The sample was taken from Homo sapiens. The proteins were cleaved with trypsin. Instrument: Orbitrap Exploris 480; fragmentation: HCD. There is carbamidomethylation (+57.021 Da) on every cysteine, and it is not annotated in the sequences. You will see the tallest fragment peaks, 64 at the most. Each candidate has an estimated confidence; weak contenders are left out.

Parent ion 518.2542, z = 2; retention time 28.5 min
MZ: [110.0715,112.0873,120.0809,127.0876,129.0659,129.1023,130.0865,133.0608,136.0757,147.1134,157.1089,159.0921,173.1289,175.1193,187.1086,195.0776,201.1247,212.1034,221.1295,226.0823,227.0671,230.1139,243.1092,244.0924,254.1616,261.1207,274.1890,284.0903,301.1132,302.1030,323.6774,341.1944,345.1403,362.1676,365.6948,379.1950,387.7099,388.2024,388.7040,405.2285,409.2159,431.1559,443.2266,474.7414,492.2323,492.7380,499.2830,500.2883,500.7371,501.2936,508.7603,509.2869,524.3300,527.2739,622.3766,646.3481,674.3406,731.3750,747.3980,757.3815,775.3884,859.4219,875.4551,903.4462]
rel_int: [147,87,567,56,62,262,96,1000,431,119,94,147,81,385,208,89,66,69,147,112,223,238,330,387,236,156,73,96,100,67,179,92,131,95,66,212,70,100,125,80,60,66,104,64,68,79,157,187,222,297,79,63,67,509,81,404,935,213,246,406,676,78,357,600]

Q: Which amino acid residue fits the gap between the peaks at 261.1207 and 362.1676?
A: Observed 101.0469, residue mass 101.0477, matched to threonine (T).

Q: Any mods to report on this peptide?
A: No modifications to list.

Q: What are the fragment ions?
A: 133.0608 y1 +N; 261.1207 y2 +Q; 362.1676 y3 +T; 254.1616 b2 +RP; 341.1944 b3 +S; 527.2739 b4 +W; 674.3406 b5 +F; 775.3884 b6 +T; 388.2024 b6^2; 903.4462 b7 +Q; 243.1092 y2-H2O; 244.0924 y2-NH3; 345.1403 y3-NH3; 757.3815 b6-H2O; 379.1950 b6-H2O^2; 443.2266 b7-H2O^2; 646.3481 a5; 747.3980 a6; 875.4551 a7; 212.1034 int. TQ-H2O; 230.1139 int. TQ; 112.0873 immonium R-NH3; 120.0809 immonium F; 159.0921 immonium W

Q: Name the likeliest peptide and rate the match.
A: RPSWFTQN
Confidence in the match: high, 99%